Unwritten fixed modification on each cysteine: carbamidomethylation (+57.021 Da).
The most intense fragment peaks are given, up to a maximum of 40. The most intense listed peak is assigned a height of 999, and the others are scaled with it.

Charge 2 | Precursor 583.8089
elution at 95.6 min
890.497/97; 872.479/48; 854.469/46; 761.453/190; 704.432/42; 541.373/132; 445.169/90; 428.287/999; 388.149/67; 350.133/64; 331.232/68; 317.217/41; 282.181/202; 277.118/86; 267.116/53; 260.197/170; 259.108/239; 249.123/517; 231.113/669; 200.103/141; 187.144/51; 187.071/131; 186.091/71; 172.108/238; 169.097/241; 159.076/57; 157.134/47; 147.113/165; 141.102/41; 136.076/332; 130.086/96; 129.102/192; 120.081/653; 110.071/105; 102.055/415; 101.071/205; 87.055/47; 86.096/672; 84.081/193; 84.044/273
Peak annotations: {"147.11": "y1 +K", "260.20": "y2 +L", "331.23": "y3 +A", "428.29": "y4 +P", "541.37": "y5 +I", "704.43": "y6 +Y", "761.45": "y7 +G", "890.50": "y8 +E", "277.12": "b2 +EF", "129.10": "y1-18", "130.09": "y1-17", "872.48": "y8-18", "259.11": "b2-18", "388.15": "b3-18", "445.17": "b4-18", "102.06": "a1", "249.12": "a2", "141.10": "int(PA-28)", "159.08": "int(EG-28)", "169.10": "int(PA)", "187.07": "int(EG)", "282.18": "int(IPA)", "350.13": "int(EGY)", "84.04": "imm E-18", "84.08": "imm K-17", "86.10": "imm L/I", "120.08": "imm F", "136.08": "imm Y"}
Candidate: EFEGYIPALK
Chance of being right: 0.99
Calculated mass: 1165.6019 Da; Precursor mass error: +1.1 ppm; Intensity explained: 79%; Bonds covered: 8 of 9; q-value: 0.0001; Precursor neutral mass: 1165.603 Da

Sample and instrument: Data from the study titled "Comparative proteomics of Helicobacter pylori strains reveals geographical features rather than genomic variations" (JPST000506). The digesting enzyme was trypsin.